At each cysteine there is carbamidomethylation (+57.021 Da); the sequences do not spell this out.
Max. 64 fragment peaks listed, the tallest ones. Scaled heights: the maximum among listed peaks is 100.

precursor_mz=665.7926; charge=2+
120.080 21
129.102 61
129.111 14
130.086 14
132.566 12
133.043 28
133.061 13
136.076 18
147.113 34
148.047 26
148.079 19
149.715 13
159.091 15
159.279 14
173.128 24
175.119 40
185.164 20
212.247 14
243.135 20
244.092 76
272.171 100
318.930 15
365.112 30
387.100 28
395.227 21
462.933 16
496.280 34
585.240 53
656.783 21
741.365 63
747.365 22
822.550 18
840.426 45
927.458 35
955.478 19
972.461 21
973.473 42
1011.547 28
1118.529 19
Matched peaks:
y1 +K: 147.113
y3 +TF: 395.227
y4 +T: 496.280
y6 +NM: 741.365
y7 +V: 840.426
y8 +S: 927.458
b2 +QD: 244.092
y1-H2O: 129.102
y1-NH3: 130.086
b3-NH3: 387.100
parent-H2O++: 656.783
Imm-F: 120.080
Imm-C(cam): 133.043
Candidates, best first: {"QDCSVNMTTFK": "almost certain"}
Modifications: only the fixed ones; Error: +1.0 ppm; Taxon: Homo sapiens; Order not shown by the fragments: Q1-D2, N6-M7, T9-F10

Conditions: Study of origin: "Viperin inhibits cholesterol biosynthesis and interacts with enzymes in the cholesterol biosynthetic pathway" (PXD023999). Sample origin: Homo sapiens. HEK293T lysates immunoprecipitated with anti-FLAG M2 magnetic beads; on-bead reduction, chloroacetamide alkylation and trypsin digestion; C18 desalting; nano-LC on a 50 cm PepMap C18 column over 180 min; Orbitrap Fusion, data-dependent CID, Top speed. The protease here was trypsin. Note that the data were acquired on Orbitrap Fusion with HCD fragmentation.